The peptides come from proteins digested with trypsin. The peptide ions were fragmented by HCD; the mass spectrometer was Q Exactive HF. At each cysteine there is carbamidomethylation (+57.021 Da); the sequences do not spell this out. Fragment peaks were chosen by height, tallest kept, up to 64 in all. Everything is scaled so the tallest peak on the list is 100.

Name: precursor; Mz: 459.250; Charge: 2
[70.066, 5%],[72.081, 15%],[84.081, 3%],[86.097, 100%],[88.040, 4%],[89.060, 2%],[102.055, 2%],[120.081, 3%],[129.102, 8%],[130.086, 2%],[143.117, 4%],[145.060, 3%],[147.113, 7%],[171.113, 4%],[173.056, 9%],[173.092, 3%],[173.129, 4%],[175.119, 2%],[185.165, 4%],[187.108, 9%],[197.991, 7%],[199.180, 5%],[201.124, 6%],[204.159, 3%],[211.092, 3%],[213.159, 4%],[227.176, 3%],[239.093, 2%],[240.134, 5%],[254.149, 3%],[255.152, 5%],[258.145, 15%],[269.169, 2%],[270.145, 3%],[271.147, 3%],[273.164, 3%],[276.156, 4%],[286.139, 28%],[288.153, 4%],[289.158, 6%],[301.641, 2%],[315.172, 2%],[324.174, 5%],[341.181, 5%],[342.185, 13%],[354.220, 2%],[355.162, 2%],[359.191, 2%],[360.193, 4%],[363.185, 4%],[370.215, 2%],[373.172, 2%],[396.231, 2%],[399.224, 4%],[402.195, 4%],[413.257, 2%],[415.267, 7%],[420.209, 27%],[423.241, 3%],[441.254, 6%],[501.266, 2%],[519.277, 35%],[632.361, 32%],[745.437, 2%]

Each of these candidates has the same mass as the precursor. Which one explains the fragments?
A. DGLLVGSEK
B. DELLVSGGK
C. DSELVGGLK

Answer: A

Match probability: 99%
Annotation:
147.113: y1
276.156: y2
363.185: y3
420.209: y4
519.277: y5
632.361: y6
173.056: b2
286.139: b3
399.224: b4
129.102: y1-H2O
130.086: y1-NH3
402.195: y4-H2O
501.266: y5-H2O
88.040: a1
145.060: a2
258.145: a3
143.117: int(GL-CO)
171.113: int(GL)
185.165: int(LV-CO)
199.180: int(LL-CO)
213.159: int(LV)
227.176: int(LL)
373.172: int(VGSE)
72.081: imm. V
84.081: imm. K-NH3
86.097: imm. L/I
102.055: imm. E